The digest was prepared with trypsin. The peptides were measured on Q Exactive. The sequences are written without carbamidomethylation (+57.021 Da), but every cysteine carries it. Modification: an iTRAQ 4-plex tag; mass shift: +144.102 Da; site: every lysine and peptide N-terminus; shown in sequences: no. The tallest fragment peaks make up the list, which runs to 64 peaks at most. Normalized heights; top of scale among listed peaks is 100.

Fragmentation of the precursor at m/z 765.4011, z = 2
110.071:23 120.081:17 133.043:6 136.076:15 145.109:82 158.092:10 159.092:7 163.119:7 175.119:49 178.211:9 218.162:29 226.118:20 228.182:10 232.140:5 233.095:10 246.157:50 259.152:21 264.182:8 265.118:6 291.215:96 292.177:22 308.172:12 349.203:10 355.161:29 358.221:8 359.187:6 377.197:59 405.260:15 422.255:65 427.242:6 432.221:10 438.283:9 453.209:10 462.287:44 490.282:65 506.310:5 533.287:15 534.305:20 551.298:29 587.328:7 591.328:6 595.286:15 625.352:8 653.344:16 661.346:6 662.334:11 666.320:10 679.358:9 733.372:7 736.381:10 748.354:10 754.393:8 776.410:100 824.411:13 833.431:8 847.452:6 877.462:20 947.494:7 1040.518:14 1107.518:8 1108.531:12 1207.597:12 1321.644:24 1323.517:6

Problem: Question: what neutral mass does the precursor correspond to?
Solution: First m/z − 1.00728, then × 2: 1528.788 Da.

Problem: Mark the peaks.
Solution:
y1+	291.215
y2+	422.255
y3+	551.298
y4+	679.358
y5+	776.410
y6+	877.462
y7+	1040.518
b1+	246.157
b2+	377.197
b3+	490.282
b4+	653.344
b5+	754.393
y3-H2O+	533.287
y4-H2O+	661.346
y4-NH3+	662.334
b2-H2O+	359.187
b5-H2O+	736.381
b6-H2O+	833.431
a1+	218.162
a2+	349.203
a3+	462.287
a4+	625.352
int(PQ)	226.118
int(YT)	265.118
int(PQE)	355.161
imm Y	136.076
cleaved tag	145.109

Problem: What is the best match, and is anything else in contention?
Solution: TMLYTPQEMK
Confidence: firm, 99%